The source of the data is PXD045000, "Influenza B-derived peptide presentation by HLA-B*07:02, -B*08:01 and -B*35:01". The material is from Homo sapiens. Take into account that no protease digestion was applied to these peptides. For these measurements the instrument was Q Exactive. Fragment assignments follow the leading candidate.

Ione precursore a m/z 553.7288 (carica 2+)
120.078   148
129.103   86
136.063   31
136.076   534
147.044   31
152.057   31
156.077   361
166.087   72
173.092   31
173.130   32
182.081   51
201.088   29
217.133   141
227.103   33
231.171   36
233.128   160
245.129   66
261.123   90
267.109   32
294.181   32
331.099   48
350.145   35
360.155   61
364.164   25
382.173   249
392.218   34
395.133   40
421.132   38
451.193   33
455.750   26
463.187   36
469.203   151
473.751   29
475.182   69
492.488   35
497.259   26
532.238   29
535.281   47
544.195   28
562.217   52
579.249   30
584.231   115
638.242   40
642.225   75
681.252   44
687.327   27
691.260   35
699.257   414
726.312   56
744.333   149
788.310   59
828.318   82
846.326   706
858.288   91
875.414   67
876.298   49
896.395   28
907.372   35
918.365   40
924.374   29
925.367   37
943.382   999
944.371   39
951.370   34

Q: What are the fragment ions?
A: 156.08 = y1, 382.17 = y3, 469.20 = y4, 584.23 = y5, 699.26 = y6, 846.33 = y7, 943.38 = y8, 261.12 = b2, 638.24 = b5, 951.37 = b8, 267.11 = y2-H2O, 364.16 = y3-H2O, 451.19 = y4-H2O, 681.25 = y6-H2O, 828.32 = y7-H2O, 925.37 = y8-H2O, 463.19 = y8-H2O^2+, 233.13 = a2, 217.13 = int(PF-CO), 227.10 = int(PE), 245.13 = int(PF), 360.16 = int(PFD), 475.18 = int(PFDD), 562.22 = int(PFDDS), 136.08 = imm. Y

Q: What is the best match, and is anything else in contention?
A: YPFDDSPEH (0.99)

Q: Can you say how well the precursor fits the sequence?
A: The calculated m/z equals 553.7249; accordingly, the error equals +7.0 ppm.

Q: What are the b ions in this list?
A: b2, b5 and b8.

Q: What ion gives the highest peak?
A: The ion observed at m/z 943.382 is y8. It represents the last 8 residues (PFDDSPEH), charge 1+.

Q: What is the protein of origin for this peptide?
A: Carboxypeptidase D (CPD, O75976), residues 265 to 273.